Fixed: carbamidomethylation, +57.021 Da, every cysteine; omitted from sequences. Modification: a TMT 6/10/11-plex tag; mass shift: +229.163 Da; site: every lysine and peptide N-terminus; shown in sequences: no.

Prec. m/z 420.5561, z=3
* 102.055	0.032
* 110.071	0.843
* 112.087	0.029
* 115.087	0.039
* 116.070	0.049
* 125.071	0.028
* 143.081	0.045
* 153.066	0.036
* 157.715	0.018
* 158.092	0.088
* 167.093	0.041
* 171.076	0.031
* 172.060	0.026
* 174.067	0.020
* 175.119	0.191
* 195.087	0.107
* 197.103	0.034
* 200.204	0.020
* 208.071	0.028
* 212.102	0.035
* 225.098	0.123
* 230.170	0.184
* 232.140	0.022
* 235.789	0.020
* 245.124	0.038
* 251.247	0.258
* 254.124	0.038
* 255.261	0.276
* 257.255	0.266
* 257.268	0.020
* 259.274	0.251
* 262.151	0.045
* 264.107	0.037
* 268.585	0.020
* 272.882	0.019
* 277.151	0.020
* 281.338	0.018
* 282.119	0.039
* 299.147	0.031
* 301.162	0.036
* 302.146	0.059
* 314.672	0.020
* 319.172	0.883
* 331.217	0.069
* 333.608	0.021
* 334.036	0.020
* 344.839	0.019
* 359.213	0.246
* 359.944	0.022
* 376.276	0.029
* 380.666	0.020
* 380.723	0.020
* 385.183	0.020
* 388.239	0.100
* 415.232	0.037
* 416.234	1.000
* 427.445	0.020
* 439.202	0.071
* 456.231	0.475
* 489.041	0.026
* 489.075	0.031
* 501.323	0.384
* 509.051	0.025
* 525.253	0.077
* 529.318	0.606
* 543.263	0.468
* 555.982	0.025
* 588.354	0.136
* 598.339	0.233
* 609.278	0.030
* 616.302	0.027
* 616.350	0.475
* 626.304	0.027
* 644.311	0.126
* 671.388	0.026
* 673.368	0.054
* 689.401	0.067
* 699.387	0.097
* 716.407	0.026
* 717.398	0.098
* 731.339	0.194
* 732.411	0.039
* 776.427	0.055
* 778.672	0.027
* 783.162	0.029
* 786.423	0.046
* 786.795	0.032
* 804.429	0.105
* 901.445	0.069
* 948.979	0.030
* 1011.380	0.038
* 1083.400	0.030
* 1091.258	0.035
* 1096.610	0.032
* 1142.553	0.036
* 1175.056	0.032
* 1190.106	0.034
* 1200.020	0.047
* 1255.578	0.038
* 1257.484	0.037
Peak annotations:
ion	m/z
y1+ +R	175.119
y2+ +S	262.151
y3+ +G	319.172
y4+ +H	456.231
y5+ +S	543.263
y6+ +T	644.311
y7+ +S	731.339
y9+ +GL	901.445
b1+ +E	359.213
b2+ +G	416.234
b3+ +L	529.318
b4+ +S	616.350
b5+ +T	717.398
b6+ +S	804.429
y1-NH3+	158.092
y2-NH3+	245.124
y3-H2O+	301.162
y3-NH3+	302.146
y4-NH3+	439.202
y5-H2O+	525.253
y6-H2O+	626.304
b4-H2O+	598.339
b5-H2O+	699.387
b6-H2O+	786.423
a1+	331.217
a2+	388.239
a3+	501.323
a4+	588.354
a5+	689.401
internal HG-CO	167.093
internal HG	195.087
internal SH-CO	197.103
internal SH	225.098
internal SHG-H2O	264.107
internal SHG	282.119
Imm-E	102.055
Imm-H	110.071
Imm-R-NH3	112.087
whole tag	230.170
Best match: EGLSTSHGSR [near certain, 99%]
Elemental formula: C48[13C]4H87N16[15N]O19 | Theoretical neutral mass: 1258.6469 Da | Precursor mass error: -0.3 ppm | Bonds covered: 9 of 9 | Precursor neutral mass: 1258.646 Da | Residues whose order the peaks leave open: none

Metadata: The sample analysed here came from Mytilus galloprovincialis. Sample conditions: run type: fraction series; material: gills; mixed conditions: control, solvent control (acetone) and TDCPP 10 µg/L at 7 and 28 days; extract: high pH reversed-phase peptide fraction; fraction: fraction 6. Digestion of the proteins employed trypsin. Acquired on LTQ Orbitrap Elite.